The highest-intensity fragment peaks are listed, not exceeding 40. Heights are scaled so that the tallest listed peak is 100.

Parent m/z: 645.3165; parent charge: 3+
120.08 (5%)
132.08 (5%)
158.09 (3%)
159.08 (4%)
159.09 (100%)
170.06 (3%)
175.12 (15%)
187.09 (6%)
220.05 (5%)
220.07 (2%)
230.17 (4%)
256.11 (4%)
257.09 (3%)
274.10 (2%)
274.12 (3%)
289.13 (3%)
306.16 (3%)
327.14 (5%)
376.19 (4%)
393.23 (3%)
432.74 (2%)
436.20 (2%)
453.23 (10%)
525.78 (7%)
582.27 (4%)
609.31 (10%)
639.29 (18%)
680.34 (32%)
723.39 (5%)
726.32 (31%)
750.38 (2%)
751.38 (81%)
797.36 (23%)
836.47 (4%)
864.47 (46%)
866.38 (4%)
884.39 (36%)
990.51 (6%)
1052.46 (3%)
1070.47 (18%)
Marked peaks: 175.12 [y1], 306.16 [y2], 453.23 [y3], 582.27 [y4], 639.29 [y5], 726.32 [y6], 797.36 [y7], 884.39 [y8], 1070.47 [y9], 393.23 [b1], 609.31 [b3], 680.34 [b4], 751.38 [b5], 864.47 [b6], 158.09 [y1-NH3], 289.13 [y2-NH3], 436.20 [y3-NH3], 866.38 [y8-H2O], 1052.46 [y9-H2O], 723.39 [a5], 836.47 [a6], 159.08 [SA internal], 256.11 [WS-H2O internal], 274.10 [SGE internal], 274.12 [WS internal], 120.08 [imm(F)], 159.09 [imm(W)], 230.17 [tag ion]
Proposed sequence: (tmt)-YSEAAIWSASGEFMR, confident
Mods: a TMT 6/10/11-plex tag on the N-terminus
Molecular formula: C84[13C]4H129N20[15N]O26S
Observed mass: 1932.928 Da
Residues the ladder does not order: S2-E3

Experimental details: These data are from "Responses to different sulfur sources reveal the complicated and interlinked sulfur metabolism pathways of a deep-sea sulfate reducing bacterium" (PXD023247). Sample species: Oceanidesulfovibrio marinus. The sample: run type: fraction series; strain: CS1; material: cells. The peptides result from digestion with trypsin. Recorded with HCD fragmentation (instrument: Q Exactive Plus).